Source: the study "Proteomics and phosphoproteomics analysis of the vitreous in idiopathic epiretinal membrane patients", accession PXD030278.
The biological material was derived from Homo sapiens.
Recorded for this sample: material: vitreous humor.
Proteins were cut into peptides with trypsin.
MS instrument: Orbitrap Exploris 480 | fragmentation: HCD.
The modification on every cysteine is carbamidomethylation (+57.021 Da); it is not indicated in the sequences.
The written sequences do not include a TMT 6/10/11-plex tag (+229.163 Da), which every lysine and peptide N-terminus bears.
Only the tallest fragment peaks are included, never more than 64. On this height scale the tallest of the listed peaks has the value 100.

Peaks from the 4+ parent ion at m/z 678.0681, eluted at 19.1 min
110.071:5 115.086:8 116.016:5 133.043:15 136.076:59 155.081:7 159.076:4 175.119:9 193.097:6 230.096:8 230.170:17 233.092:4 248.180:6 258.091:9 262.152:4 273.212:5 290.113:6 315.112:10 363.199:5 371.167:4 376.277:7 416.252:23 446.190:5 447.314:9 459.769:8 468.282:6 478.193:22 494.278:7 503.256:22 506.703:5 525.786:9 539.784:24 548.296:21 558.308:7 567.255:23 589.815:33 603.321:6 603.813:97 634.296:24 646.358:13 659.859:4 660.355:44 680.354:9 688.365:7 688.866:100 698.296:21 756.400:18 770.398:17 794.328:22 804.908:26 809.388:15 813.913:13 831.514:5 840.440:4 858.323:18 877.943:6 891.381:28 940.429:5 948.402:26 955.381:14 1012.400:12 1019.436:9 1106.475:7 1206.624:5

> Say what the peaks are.
y1 +R at 175.119; y2 +S at 262.152; y3 +T at 363.199; y5 +GM(+15.99) at 567.255; y6 +M at 698.296; y7 +C at 858.323; y8 +P at 955.381; y8++ at 478.193; y9 +G at 1012.400; y9++ at 506.703; b3++ +KED at 416.252; b4++ +S at 459.769; b5++ +C at 539.784; b6 +Q at 1206.624; b6++ at 603.813; b7++ +L at 660.355; b8++ +G at 688.866; b9++ +Y at 770.398; b10++ +S at 813.913; b12++ +AG at 877.943; y5-CH4SO at 503.256; y6-CH4SO at 634.296; y7-CH4SO at 794.328; y8-CH4SO at 891.381; y9-CH4SO at 948.402; y10-CH4SO at 1019.436; y11-CH4SO at 1106.475; b8-NH3++ at 680.354; b10-H2O++ at 804.908; internal GP at 155.081; internal SA at 159.076; internal PC-CO at 230.096; internal PC at 258.091; internal GPC at 315.112; imm. C(cam) at 133.043; imm. Y at 136.076; tag ion at 230.170

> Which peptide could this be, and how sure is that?
KEDSCQLGYSAGPCMGM(+15.99)TSR
Conf.: 98%